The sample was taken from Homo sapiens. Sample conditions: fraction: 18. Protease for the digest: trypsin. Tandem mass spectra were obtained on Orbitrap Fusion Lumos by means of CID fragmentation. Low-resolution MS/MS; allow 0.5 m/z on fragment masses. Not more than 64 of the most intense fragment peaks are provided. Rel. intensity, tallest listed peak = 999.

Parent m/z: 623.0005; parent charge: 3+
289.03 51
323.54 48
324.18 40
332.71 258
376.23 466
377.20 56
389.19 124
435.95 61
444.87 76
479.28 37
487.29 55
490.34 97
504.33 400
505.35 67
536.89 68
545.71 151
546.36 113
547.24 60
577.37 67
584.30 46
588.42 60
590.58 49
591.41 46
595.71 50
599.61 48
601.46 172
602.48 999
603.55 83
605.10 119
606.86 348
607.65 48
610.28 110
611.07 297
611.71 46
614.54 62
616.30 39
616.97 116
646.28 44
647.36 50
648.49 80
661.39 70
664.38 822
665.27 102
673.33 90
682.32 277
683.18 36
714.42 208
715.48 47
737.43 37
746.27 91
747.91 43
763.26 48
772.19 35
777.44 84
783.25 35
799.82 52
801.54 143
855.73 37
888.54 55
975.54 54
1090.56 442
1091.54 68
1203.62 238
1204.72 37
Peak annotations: 376.23 is y1 +K[TMT6plex] | 504.33 is y2 +Q | 664.38 is y3 +C[Carbamidomethyl] | 332.71 is y3 2+ | 777.44 is y4 +I | 389.19 is y4 2+ | 490.34 is y6 2+ +SD | 577.37 is y8 2+ +SS | 601.46 is b3 +[TMT6plex]-EEI | 714.42 is b4 +L | 801.54 is b5 +S | 888.54 is b6 +S | 444.87 is b6 2+ | 975.54 is b7 +S | 1090.56 is b8 +D | 545.71 is b8 2+ | 1203.62 is b9 +I | 602.48 is b9 2+ | 682.32 is b10 2+ +C[Carbamidomethyl] | 487.29 is y2-NH3 | 647.36 is y3-NH3 | 479.28 is b7-H2O 2+ | 673.33 is b10-H2O 2+ | 737.43 is b11-H2O 2+ | 616.97 is precursor-H2O 3+ | 377.20 is y1 M+1 | 505.35 is y2 M+1 | 665.27 is y3 M+1 | 715.48 is b4 M+1 | 1091.54 is b8 M+1 | 1204.72 is b9 M+1
Best match: [TMT6plex]-EEILSSSDIC[Carbamidomethyl]QK[TMT6plex] [confident]
PTMs: a TMT 6/10/11-plex tag on the N-terminus, carbamidomethylation on C10 and a TMT 6/10/11-plex tag on K12 | Formula: C73[13C]8H137N17[15N]2O28S | Mass error: -0.7 ppm | Matched intensity: 71% | Bond coverage: 9 of 11